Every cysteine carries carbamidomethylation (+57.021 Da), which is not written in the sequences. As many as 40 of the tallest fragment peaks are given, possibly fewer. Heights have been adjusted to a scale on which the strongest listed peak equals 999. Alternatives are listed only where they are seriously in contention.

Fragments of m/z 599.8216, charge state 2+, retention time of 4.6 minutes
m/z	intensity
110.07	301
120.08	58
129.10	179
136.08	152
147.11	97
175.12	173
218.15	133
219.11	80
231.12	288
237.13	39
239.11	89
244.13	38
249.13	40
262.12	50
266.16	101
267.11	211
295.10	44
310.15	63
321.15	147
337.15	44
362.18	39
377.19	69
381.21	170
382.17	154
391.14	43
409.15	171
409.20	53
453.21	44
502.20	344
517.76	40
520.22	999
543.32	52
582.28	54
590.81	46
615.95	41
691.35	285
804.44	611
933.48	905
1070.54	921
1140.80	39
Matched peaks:
175.12  y1
691.35  y6
804.44  y7
933.48  y8
1070.54  y9
266.16  b2
249.13  b2-17
377.19  b3-18
590.81  parent-18^2
239.11  internal HE-28
267.11  internal HE
110.07  imm(H)
Peptide: KHEISMQVAR
Chance of being right: 99%
Mods: none
Bonds covered: 5 of 9
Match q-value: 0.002
Neutral mass: 1197.629 Da
Stretches of unproven order: S5-A9

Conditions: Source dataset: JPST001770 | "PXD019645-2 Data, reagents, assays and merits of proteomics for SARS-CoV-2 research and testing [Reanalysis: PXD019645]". Protease for the digest: trypsin. Acquired on Orbitrap Fusion Lumos.